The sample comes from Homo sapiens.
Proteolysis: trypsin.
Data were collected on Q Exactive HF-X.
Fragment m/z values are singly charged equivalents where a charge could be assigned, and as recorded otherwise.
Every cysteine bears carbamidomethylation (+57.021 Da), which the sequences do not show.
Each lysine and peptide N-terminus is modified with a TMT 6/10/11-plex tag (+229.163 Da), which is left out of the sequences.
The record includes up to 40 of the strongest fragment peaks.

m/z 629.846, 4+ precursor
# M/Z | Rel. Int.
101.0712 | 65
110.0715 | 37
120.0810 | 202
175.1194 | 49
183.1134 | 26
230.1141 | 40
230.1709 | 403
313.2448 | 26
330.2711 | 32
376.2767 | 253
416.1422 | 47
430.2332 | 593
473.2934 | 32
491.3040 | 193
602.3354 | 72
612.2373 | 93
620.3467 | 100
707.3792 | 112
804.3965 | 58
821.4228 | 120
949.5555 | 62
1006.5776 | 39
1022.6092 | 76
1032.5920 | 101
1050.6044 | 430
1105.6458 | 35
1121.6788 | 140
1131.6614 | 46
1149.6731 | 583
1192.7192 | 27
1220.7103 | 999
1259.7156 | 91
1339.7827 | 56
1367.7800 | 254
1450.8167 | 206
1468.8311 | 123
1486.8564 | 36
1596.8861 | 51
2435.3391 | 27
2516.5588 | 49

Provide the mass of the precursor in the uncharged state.
2515.355 Da, found by subtracting 1.00728 from the m/z and multiplying the difference by 4.

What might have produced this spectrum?
KTCTTVAFTQVNSEDK
Probability: 99%
Other possibilities: none in contention

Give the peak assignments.
b7 = 1220.7103; b6 = 1149.6731; b5 = 1050.6044; whole tag = 230.1709; b8 = 1367.7800; y1 = 376.2767; b9-H2O = 1450.8167; F immonium = 120.0810; y2 = 491.3040; a6 = 1121.6788; b9 = 1468.8311; y5 = 821.4228; y4 = 707.3792; b5-H2O = 1032.5920; y3 = 620.3467; a5 = 1022.6092; y3-H2O = 602.3354; Q immonium = 101.0712; b4 = 949.5555; y5-NH3 = 804.3965; a8 = 1339.7827; b10 = 1596.8861; b6-H2O = 1131.6614; int TQ = 230.1141; y2-H2O = 473.2934; a7 = 1192.7192